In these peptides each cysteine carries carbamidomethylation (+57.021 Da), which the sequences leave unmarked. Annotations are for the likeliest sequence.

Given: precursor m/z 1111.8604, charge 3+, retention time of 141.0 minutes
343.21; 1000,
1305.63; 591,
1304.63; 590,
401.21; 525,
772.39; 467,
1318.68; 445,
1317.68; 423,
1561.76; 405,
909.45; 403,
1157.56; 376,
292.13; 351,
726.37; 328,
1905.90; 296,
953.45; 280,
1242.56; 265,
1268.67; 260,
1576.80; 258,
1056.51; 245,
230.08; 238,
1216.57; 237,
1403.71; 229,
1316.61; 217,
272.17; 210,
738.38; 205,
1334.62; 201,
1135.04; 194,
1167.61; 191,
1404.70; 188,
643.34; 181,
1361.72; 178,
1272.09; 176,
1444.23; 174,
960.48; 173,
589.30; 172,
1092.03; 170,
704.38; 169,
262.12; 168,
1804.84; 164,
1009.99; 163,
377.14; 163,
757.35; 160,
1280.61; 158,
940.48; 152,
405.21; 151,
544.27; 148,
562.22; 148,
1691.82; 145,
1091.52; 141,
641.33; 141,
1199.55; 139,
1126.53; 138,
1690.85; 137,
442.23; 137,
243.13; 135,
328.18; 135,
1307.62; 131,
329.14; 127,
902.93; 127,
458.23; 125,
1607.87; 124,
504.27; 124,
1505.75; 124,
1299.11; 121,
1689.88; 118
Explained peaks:
y2 +PR	272.17
y3 +A	343.21
y4 +D	458.23
y7 +SNL	772.39
y8 +H	909.45
y9 +F	1056.51
y10 +T	1157.56
y11 +F	1304.63
y14 +GTV	1561.76
y16 +NE	1804.84
y16++	902.93
y17 +T	1905.90
y17++	953.45
y18++ +I	1009.99
y19++ +Y	1091.52
y20++ +S	1135.04
y21++ +Y	1216.57
y22++ +Q	1280.61
b3 +LVD	328.18
b4 +N	442.23
b5 +F	589.30
y20-NH3++	1126.53
y22-NH3++	1272.09
y23-NH3++	1307.62
b7-NH3	757.35
DN internal	230.08
NF internal	262.12
QY internal	292.13
VDN internal	329.14
DNF internal	377.14
GTVF internal	405.21
y11 M+1	1305.63
Candidate: LVDNFNAQYSYITNEGTVFTFHSNLDAPR
Certainty: 99%
PTMs: none
Theoretical neutral mass: 3332.5738 Da
Error: -4.3 ppm
Matched intensity: 56%
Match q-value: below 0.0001
From protein: Prolyl endopeptidase (LOC115579481, A0A671VTG7)
Location: 332-360
Observed mass: 3332.559 Da

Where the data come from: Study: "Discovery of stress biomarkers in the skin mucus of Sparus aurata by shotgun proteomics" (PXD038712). This sample is of Sparus aurata origin. Experimental condition: material: skin mucus; treatment: hypoxia. The proteins underwent trypsin digestion. Mass spectrometer: Q Exactive.